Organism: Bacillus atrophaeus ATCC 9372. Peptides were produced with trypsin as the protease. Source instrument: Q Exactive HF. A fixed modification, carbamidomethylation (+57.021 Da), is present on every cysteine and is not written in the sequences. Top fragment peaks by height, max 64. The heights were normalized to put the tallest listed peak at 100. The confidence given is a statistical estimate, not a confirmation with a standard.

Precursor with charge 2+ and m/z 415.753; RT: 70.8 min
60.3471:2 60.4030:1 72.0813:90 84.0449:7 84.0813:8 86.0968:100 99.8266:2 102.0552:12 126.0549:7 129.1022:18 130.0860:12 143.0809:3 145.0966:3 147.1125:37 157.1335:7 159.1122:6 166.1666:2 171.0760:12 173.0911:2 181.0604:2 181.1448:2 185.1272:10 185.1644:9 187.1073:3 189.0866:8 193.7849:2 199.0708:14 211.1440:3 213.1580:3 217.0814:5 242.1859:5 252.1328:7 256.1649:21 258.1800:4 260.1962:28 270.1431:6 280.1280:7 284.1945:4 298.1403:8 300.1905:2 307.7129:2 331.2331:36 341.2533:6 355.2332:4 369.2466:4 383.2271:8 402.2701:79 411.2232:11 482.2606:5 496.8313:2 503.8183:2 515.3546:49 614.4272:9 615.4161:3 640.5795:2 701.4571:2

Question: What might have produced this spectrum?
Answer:
1. ESVLAALK: 99%

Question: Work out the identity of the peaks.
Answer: 72.0813 -> immonium V | 84.0449 -> immonium E-H2O | 84.0813 -> immonium K-NH3 | 86.0968 -> immonium L/I | 102.0552 -> a1 | 129.1022 -> y1-H2O | 130.0860 -> y1-NH3 | 143.0809 -> AA internal | 147.1125 -> y1 | 157.1335 -> LA-CO internal | 159.1122 -> SV-CO internal | 185.1272 -> LA internal | 185.1644 -> VL-CO internal | 187.1073 -> SV internal | 189.0866 -> a2 | 199.0708 -> b2-H2O | 213.1580 -> VL internal | 217.0814 -> b2 | 242.1859 -> y2-H2O | 256.1649 -> LAA internal | 258.1800 -> y5++ | 260.1962 -> y2 | 284.1945 -> VLA internal | 298.1403 -> b3-H2O | 300.1905 -> SVL internal | 307.7129 -> y6++ | 331.2331 -> y3 | 355.2332 -> VLAA internal | 369.2466 -> LAAL internal | 402.2701 -> y4 | 411.2232 -> b4-H2O | 482.2606 -> b5-H2O | 515.3546 -> y5 | 614.4272 -> y6 | 701.4571 -> y7

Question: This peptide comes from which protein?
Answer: Glutamyl-tRNA(Gln) amidotransferase subunit A (gatA, A0ABM5LTF3), residues 278 to 285.

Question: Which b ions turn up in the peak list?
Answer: b2.

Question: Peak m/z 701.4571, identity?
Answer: The signal at m/z 701.4571 corresponds to y7, namely the last 7 residues (SVLAALK), charge 1+.